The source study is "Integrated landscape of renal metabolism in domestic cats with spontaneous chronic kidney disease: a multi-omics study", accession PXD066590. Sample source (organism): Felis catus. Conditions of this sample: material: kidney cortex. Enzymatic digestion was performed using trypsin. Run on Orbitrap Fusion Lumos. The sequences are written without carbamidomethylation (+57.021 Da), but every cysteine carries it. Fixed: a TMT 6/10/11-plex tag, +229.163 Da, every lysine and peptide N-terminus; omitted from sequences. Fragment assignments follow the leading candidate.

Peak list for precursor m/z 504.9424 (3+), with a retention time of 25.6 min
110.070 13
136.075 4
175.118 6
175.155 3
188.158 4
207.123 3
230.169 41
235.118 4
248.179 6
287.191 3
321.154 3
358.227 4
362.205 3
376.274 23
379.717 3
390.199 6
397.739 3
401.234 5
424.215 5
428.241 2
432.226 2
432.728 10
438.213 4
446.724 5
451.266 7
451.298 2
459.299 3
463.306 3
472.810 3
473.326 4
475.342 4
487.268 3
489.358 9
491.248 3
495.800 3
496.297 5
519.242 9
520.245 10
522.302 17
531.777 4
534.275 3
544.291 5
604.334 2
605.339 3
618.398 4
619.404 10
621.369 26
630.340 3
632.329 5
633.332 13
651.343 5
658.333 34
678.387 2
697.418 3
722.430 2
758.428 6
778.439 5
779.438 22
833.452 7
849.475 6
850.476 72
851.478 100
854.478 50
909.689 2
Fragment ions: intact tag 230.169; b4+ 658.333; y5+ 621.369; y4+ 522.302; immonium H 110.070; y3+ 451.266; y1+ 175.118; y6+ 758.428; b3+ 544.291; b6++ 446.724; b8++ 531.777; immonium Y 136.075; b6-NH3++ 438.213; b1+ 358.227; a4+ 630.340; b2+ 487.268; y2-NH3+ 321.154; y6++ 379.717; y7++ 428.241
Peptide candidates:
* QEGNPHVALYR: 99%
Modifications: only the fixed ones
Elemental formula: C64[13C]4H106N19[15N]O19
Matched intensity: 29%
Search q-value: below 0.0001
From protein: Hypoxia up-regulated protein 1 (HYOU1, A0ABI7ZPE1)
Protein's organism: Felis catus
Measured neutral mass: 1511.805 Da
Order not shown by the fragments: L9-Y10